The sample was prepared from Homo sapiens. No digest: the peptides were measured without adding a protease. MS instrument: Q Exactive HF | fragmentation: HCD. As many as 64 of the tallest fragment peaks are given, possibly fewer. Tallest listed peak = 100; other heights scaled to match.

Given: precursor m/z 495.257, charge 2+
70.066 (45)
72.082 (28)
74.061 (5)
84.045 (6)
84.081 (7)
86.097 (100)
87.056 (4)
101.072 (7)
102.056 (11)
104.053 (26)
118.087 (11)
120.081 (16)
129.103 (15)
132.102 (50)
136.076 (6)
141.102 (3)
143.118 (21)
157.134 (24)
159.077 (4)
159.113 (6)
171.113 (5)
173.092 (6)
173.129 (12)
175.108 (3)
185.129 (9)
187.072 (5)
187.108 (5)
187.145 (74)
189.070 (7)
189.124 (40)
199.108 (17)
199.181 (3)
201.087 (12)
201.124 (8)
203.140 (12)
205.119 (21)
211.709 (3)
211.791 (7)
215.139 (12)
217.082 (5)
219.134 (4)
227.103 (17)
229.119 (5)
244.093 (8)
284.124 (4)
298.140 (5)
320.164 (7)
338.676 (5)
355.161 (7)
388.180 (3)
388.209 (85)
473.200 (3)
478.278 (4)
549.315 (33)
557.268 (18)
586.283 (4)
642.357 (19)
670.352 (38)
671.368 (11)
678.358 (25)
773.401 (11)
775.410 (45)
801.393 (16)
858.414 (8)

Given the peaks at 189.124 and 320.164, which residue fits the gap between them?
A gap of 131.040 fits methionine (M), residue mass 131.040.

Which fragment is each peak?
m/z 132.102: y1 +L
m/z 189.124: y2 +G
m/z 320.164: y3 +M
m/z 557.268: b5
m/z 670.352: b6 +I
m/z 801.393: b7 +M
m/z 858.414: b8 +G
m/z 171.113: y2-H2O
m/z 642.357: a6
m/z 773.401: a7
m/z 84.045: immonium E-H2O
m/z 86.097: immonium L/I
m/z 102.056: immonium E
m/z 104.053: immonium M

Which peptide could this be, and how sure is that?
REAEAIMGL
Reliability: probable, 95%
Other contenders: -